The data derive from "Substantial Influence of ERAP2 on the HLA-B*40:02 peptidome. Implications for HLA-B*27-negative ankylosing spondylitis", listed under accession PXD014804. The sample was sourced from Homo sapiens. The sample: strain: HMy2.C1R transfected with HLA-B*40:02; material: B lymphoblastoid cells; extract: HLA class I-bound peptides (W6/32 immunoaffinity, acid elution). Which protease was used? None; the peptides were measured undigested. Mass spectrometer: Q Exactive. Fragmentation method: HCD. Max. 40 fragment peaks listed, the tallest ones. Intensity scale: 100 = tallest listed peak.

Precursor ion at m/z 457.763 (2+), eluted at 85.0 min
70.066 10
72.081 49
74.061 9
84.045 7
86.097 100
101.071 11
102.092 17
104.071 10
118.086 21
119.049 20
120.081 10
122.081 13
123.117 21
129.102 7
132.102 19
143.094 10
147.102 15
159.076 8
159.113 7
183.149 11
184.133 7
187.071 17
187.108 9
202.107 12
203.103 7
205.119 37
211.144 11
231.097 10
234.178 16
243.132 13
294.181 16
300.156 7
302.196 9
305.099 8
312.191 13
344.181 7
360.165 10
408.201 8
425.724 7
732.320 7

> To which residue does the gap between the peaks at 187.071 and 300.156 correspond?
Taking the difference yields 113.085, in agreement with leucine or isoleucine (L/I), residue mass 113.084.

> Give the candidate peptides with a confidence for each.
GELPITVSV (95%)

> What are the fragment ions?
- imm. P, 70.07
- imm. V, 72.08
- imm. T, 74.06
- imm. E-H2O, 84.05
- imm. L/I, 86.10
- y1, 118.09
- a2, 159.08
- internal-LP-CO, 183.15
- b2, 187.07
- y2-H2O, 187.11
- y2, 205.12
- internal-LP, 211.14
- internal-EL, 243.13
- internal-PIT-H2O, 294.18
- b3, 300.16
- internal-PIT, 312.19

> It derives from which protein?
WD repeat-containing protein 19 (WDR19, Q8NEZ3), residues 378 to 386.

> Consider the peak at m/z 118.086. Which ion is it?
For m/z 118.086, the assignment is y1: the last residue (V), charge 1+.

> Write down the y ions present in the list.
y1 and y2.